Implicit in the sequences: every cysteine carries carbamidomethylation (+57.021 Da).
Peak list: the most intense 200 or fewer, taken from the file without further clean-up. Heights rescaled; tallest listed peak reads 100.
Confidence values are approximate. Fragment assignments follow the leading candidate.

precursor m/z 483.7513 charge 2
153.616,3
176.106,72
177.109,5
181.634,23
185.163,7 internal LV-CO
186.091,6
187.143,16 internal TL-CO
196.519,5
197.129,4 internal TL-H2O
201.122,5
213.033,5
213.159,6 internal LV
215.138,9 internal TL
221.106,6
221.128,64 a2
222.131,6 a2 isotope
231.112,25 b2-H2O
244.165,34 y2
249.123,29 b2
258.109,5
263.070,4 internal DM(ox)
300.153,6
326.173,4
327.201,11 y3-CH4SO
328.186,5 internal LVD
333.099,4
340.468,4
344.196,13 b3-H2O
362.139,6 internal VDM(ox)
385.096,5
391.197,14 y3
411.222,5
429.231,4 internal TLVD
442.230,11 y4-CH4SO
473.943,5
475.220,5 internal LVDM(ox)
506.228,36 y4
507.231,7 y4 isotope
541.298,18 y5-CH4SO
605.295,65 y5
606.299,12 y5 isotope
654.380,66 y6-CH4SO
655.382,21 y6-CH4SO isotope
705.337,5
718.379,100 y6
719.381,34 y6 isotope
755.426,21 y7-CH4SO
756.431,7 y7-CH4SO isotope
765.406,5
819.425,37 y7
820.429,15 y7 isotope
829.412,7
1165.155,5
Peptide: FTLVDM(ox)PK, probability 99%
Modifications: oxidation on M6; Formula: C44H71N9O13S; Calculated monoisotopic mass: 965.4892 Da; Intensity explained: 79%; Bonds covered: 6 of 7; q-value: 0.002; Organism: Saccharomyces cerevisiae; Specificity: one end was not made by the enzyme; Order not shown by the fragments: P7-K8

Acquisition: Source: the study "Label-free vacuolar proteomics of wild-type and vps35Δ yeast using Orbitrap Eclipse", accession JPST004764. The sample derives from Saccharomyces cerevisiae. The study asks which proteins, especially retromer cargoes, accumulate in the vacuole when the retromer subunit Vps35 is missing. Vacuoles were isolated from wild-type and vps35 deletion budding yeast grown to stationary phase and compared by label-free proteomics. The sample: strain: BY4741; material: isolated vacuoles; genotype: wild type; time: stationary phase. The enzyme used for digestion was trypsin. The mass spectrometer used was Orbitrap Eclipse, with HCD as the fragmentation method.